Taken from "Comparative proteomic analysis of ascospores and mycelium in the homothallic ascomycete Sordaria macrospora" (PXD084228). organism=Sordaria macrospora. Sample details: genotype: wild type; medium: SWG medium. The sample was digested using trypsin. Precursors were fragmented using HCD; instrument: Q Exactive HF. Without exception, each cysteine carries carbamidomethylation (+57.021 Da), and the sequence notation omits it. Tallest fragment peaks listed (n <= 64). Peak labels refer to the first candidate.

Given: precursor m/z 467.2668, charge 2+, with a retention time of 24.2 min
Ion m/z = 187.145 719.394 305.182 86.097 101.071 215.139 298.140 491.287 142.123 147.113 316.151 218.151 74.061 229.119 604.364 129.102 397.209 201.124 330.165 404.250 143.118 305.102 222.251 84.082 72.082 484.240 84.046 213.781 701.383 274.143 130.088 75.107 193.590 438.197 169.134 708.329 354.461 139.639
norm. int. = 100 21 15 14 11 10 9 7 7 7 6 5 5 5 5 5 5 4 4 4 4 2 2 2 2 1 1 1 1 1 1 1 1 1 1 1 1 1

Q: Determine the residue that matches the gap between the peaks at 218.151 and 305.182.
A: Observed difference: 87.031. Matching residue: serine (S). Residue mass: 87.032.

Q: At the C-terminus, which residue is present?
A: Lysine (K).

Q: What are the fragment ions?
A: 147.113 (y1 +K), 218.151 (y2 +A), 305.182 (y3 +S), 404.250 (y4 +V), 491.287 (y5 +S), 604.364 (y6 +L), 719.394 (y7 +D), 215.139 (b2 +TI), 330.165 (b3 +D), 129.102 (y1-H2O), 130.088 (y1-NH3), 201.124 (y2-NH3), 701.383 (y7-H2O), 74.061 (a1), 187.145 (a2), 229.119 (int ID), 298.140 (int DLS-H2O), 316.151 (int DLS), 72.082 (Imm-V), 84.082 (Imm-K-NH3), 86.097 (Imm-L/I)

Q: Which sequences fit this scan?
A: TIDLSVSAK
Reliability: 99%

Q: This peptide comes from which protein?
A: ATP synthase subunit 5, mitochondrial (SMACR_02347, A0A8S8ZVN6), residues 199 to 207.

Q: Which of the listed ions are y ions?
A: y1, y2, y3, y4, y5, y6 and y7.

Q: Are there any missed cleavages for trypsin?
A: No missed cleavages.